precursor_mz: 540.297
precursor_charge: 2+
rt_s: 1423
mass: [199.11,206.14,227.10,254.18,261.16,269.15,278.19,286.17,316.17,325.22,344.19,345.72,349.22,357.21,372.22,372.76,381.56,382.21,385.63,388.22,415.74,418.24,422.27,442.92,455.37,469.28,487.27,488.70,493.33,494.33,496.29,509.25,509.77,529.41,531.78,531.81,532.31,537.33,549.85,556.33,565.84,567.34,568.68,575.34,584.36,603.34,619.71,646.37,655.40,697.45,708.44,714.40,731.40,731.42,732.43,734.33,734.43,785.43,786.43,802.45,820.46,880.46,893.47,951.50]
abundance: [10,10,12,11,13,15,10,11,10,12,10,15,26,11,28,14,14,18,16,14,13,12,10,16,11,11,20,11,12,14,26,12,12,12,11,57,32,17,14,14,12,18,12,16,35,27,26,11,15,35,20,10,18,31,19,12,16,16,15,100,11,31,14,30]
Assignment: KAGDLVFAKM
Certainty: very high, 99%
Chemical formula: C49H82N12O13S | Calculated monoisotopic mass: 1078.5845 Da | Matched intensity: 36% | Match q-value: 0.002 | Protein's organism: Homo sapiens | Precursor neutral mass: 1078.579 Da
Peaks accounted for:
261.16  y2-NH3
278.19  y2
344.19  a4
349.22  y3
372.22  b4
496.29  y4
567.34  b6-NH3
584.36  b6
708.44  y6
714.40  b7-NH3
731.42  b7
732.43  b7 iso1
785.43  b8-NH3
802.45  b8
880.46  y8
951.50  y9

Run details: The origin of the sample is Homo sapiens. Digestion: chymotrypsin. Spectrometer: timsTOF Pro 2. MS2 resolution: low (0.5 m/z tolerance).